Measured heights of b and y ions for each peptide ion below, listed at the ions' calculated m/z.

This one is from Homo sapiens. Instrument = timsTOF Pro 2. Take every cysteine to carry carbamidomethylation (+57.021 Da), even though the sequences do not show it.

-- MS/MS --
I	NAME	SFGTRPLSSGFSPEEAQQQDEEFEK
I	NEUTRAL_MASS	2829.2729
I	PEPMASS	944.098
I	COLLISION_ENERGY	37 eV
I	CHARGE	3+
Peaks
- 276.155 | 50 y(2)+
- 423.224 | 39 y(3)+
- 526.730 | 54 y(8)++
- 549.278 | 63 b(5)+
- 552.266 | 63 y(4)+
- 590.759 | 65 y(9)++
- 612.804 | 51 b(12)++
- 626.278 | 55 y(10)++
- 646.331 | 52 b(6)+
- 681.309 | 31 y(5)+
- 759.415 | 13 b(7)+
- 790.373 | 76 b(15)++
- 796.336 | 35 y(6)+
- 803.847 | 59 y(13)++
- 825.892 | 58 b(16)++
- 889.921 | 54 b(17)++
- 924.395 | 47 y(7)+
- 933.479 | 29 b(9)+
- 953.950 | 100 b(18)++
- 990.500 | 32 b(10)+
- 1017.979 | 68 b(19)++
- 1052.453 | 44 y(8)+
- 1137.569 | 42 b(11)+
- 1140.014 | 49 b(21)++
- 1180.512 | 27 y(9)+
- 1204.536 | 14 b(22)++
- 1224.601 | 29 b(12)+
- 1251.549 | 27 y(10)+
- 1278.070 | 51 b(23)++
- 1298.594 | 24 y(23)++
- 1342.591 | 60 b(24)++
- 1380.591 | 34 y(11)+
- 1450.696 | 9 b(14)+
- 1606.687 | 31 y(13)+

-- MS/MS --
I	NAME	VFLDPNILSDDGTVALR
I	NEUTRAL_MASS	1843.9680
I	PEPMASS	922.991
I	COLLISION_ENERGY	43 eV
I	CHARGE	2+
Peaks
- 247.144 | 38 b(2)+
- 288.203 | 31 y(2)+
- 458.309 | 22 y(4)+
- 475.255 | 47 b(4)+
- 559.356 | 29 y(5)+
- 572.308 | 32 b(5)+
- 616.378 | 44 y(6)+
- 686.351 | 26 b(6)+
- 731.405 | 31 y(7)+
- 799.435 | 25 b(7)+
- 846.432 | 27 y(8)+
- 912.519 | 49 b(8)+
- 933.464 | 100 y(9)+
- 1046.548 | 23 y(10)+
- 1159.632 | 42 y(11)+
- 1273.675 | 23 y(12)+
- 1370.727 | 29 y(13)+
- 1485.754 | 24 y(14)+
- 1486.742 | 20 b(14)+
- 1598.838 | 24 y(15)+

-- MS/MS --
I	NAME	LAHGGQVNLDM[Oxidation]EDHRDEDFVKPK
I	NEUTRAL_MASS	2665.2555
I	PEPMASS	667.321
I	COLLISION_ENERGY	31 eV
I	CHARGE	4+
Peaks
- 564.289 | 56 b(6)+
- 635.831 | 91 y(10)++
- 663.357 | 87 b(7)+
- 757.865 | 61 y(12)++
- 777.400 | 47 b(8)+
- 831.383 | 67 y(13)++
- 888.896 | 100 y(14)++
- 890.484 | 59 b(9)+
- 945.439 | 59 y(15)++
- 967.427 | 70 b(17)++

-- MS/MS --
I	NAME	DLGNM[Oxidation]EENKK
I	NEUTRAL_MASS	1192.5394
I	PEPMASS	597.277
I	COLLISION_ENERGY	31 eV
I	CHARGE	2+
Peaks
- 389.251 | 55 y(3)+
- 400.183 | 75 b(4)+
- 547.218 | 85 b(5)+
- 647.336 | 100 y(5)+
- 794.371 | 57 y(6)+
- 908.414 | 36 y(7)+
- 965.436 | 68 y(8)+
- 1047.441 | 65 b(9)+

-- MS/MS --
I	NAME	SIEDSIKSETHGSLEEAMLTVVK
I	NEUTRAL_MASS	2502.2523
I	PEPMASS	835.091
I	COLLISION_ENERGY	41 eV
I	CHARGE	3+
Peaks
- 445.193 | 65 b(4)+
- 445.754 | 100 y(8)++
- 446.297 | 48 y(4)+
- 614.296 | 73 b(11)++
- 642.807 | 69 b(12)++
- 686.323 | 82 b(13)++
- 707.374 | 55 y(13)++
- 742.865 | 60 b(14)++
- 807.386 | 56 b(15)++
- 822.419 | 74 y(15)++
- 871.908 | 59 b(16)++
- 890.502 | 38 y(8)+
- 989.479 | 54 b(9)+
- 1019.544 | 52 y(9)+
- 1030.041 | 86 y(19)++
- 1087.554 | 53 y(20)++
- 1129.547 | 29 b(21)++
- 1132.628 | 6 y(10)+
- 1152.075 | 46 y(21)++
- 1276.682 | 51 y(12)+

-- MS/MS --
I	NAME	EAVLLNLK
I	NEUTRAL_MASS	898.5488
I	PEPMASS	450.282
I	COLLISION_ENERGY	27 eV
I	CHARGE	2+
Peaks
- 260.197 | 46 y(2)+
- 374.240 | 49 y(3)+
- 487.324 | 59 y(4)+
- 600.408 | 100 y(5)+
- 699.476 | 39 y(6)+
- 770.513 | 23 y(7)+

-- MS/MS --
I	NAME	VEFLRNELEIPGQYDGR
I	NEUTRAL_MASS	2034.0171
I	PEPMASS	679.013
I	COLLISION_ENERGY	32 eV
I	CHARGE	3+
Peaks
- 347.167 | 23 y(3)+
- 396.685 | 100 y(7)++
- 444.732 | 56 b(7)++
- 453.227 | 54 y(8)++
- 501.274 | 57 b(8)++
- 510.231 | 40 y(4)+
- 565.796 | 48 b(9)++
- 638.289 | 44 y(5)+
- 695.311 | 24 y(6)+
- 763.404 | 25 b(13)++
- 792.363 | 59 y(7)+
- 888.457 | 97 b(7)+
- 902.449 | 68 b(15)++
- 903.960 | 32 y(15)++
- 905.448 | 29 y(8)+
- 1001.541 | 47 b(8)+
- 1034.490 | 30 y(9)+
- 1130.584 | 49 b(9)+
- 1243.668 | 35 b(10)+

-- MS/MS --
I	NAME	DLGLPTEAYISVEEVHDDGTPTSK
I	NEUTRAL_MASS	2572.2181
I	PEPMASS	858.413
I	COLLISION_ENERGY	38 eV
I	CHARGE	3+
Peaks
- 229.118 | 12 b(2)+
- 286.140 | 71 b(3)+
- 399.224 | 51 b(4)+
- 432.245 | 59 y(4)+
- 496.277 | 29 b(5)+
- 590.314 | 53 y(6)+
- 597.324 | 35 b(6)+
- 726.367 | 41 b(7)+
- 797.404 | 37 b(8)+
- 820.368 | 43 y(8)+
- 888.918 | 83 y(16)++
- 924.437 | 49 y(17)++
- 957.427 | 37 y(9)+
- 1039.482 | 53 y(19)++
- 1088.008 | 100 y(20)++
- 1173.061 | 43 y(22)++
- 1185.538 | 40 y(11)+
- 1314.581 | 41 y(12)+
- 1500.681 | 35 y(14)+

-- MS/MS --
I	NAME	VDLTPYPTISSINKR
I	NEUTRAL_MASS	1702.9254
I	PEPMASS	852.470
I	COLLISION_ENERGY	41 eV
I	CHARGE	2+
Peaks
- 429.234 | 98 b(4)+
- 689.350 | 61 b(6)+
- 704.405 | 48 y(6)+
- 918.537 | 30 y(8)+
- 1015.589 | 100 y(9)+
- 1275.706 | 26 y(11)+

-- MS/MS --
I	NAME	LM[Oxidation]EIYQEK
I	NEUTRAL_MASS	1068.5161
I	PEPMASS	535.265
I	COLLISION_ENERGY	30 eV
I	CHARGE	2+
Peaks
- 261.127 | 90 b(2)+
- 567.277 | 52 y(4)+
- 680.361 | 73 y(5)+
- 809.404 | 71 y(6)+
- 956.439 | 100 y(7)+